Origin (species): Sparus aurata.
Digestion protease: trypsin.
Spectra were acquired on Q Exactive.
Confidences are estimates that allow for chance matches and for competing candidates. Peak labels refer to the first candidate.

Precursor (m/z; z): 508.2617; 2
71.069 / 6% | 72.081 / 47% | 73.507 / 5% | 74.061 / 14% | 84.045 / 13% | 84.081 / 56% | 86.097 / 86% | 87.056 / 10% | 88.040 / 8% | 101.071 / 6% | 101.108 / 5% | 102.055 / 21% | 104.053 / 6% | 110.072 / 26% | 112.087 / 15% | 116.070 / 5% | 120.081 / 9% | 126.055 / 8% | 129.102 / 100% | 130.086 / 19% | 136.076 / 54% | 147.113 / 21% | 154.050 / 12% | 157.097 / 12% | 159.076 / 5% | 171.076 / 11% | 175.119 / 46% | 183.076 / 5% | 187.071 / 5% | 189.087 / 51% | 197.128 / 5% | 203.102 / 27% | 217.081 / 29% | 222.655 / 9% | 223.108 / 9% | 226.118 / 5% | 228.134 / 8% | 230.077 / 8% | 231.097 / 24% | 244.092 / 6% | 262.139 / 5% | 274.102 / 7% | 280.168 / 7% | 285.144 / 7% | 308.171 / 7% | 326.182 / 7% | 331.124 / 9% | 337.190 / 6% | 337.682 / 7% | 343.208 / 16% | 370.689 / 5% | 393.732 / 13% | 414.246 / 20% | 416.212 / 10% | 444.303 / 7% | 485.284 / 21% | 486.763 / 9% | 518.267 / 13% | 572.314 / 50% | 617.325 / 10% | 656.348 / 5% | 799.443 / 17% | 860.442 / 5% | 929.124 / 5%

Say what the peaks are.
ion	m/z
imm(E-H2O)	84.045
imm(L/I)	86.097
imm(E)	102.055
imm(R-NH3)	112.087
y1	175.119
a2	189.087
b2	217.081
int. GGL	228.134
int. EGG	244.092
b3	274.102
y3-NH3	326.182
b4	331.124
y3	343.208
y4	414.246
y5	485.284
y6	572.314
y9	799.443

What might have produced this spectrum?
* SEGGLSAAPAR [very strong]

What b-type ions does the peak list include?
b2, b3 and b4.

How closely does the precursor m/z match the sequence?
Referenced to the computed m/z of 508.2620, the error is -0.6 ppm.

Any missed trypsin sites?
There are none.

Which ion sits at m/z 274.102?
The ion b3 accounts for m/z 274.102: the first 3 residues (SEG), charge 1+.